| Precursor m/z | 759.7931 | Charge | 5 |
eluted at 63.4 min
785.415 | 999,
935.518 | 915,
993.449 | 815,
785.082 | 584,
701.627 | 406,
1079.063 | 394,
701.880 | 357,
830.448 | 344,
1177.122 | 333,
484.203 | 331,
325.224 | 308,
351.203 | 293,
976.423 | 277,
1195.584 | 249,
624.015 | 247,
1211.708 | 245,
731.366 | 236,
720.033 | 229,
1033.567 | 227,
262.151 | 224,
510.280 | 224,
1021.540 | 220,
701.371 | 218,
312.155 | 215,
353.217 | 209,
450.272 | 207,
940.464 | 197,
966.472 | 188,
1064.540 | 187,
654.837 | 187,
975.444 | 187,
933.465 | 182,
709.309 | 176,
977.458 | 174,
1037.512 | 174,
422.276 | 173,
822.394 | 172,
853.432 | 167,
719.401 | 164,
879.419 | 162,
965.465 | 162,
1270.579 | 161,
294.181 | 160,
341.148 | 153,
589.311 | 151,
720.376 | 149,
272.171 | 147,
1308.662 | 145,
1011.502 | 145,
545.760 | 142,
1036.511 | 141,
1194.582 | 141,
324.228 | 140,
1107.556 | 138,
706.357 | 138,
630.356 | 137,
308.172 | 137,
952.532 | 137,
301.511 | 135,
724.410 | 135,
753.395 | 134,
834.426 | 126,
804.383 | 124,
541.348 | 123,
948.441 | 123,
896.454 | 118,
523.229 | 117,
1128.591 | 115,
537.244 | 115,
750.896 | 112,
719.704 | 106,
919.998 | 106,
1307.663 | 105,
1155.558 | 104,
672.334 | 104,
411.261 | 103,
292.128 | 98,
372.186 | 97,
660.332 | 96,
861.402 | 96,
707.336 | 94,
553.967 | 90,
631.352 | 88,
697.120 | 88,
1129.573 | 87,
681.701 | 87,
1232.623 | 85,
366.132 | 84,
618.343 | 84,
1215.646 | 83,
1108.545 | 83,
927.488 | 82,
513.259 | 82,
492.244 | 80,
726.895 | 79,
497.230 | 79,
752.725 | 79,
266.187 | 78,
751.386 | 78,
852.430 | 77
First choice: EGQAHWLGNPPVGVPVDGDPLHALRETVETLHTPR - secure, 99%
PTMs: none
Formula: C168H260N50O51
Calculated monoisotopic mass: 3793.9289 Da
Error: +0.1 ppm
Matched intensity: 53%
Cleavages seen: 17 of 34
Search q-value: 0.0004
Order taken from the database: E1-H5, P11-G13, G18-D19, P20-L21, H22-T27, V28-E29, T30-L31, H32-T33, P34-R35
Ions assigned: 272.171 is y2, 510.280 is y4, 724.410 is y6, 952.532 is y8, 830.448 is y14 2+, 553.967 is y14 3+, 935.518 is y16 2+, 624.015 is y16 3+, 1021.540 is y18 2+, 1079.063 is y19 2+, 719.704 is y19 3+, 1128.591 is y20 2+, 752.725 is y20 3+, 1177.122 is y21 2+, 785.082 is y21 3+, 523.229 is b5, 709.309 is b6, 822.394 is b7, 879.419 is b8, 993.449 is b9, 497.230 is b9 2+, 545.760 is b10 2+, 672.334 is b13 2+, 753.395 is y13-NH3 2+, 804.383 is b7-H2O, 861.402 is b8-H2O, 975.444 is b9-H2O, 976.423 is b9-NH3, 537.244 is b10-NH3 2+, 965.465 is a9, 294.181 is internal PPV, 312.155 is internal PVD, 351.203 is internal PPVG, 353.217 is internal PVGV, 450.272 is internal PPVGV, 484.203 is internal PVDGD, 720.033 is y19 3+ isotope, 785.415 is y21 3+ isotope, 966.472 is a9 isotope
Probably mixed in: SDYVELPENPASFVAEQVER/3 at m/z 760.37, with 366.132 is b3, 660.332 is y5, 731.366 is y6, 1064.540 is y9, 1232.623 is y11

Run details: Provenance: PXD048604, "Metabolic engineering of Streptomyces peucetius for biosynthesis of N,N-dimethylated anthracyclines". Sample source (organism): Streptomyces peucetius subsp. caesius. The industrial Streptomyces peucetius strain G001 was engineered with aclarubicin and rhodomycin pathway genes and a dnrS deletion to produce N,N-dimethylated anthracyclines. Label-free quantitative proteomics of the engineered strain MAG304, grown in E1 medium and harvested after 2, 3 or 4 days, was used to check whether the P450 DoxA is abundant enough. The peptides come from proteins digested with trypsin. Instrument: Q Exactive HF, HCD.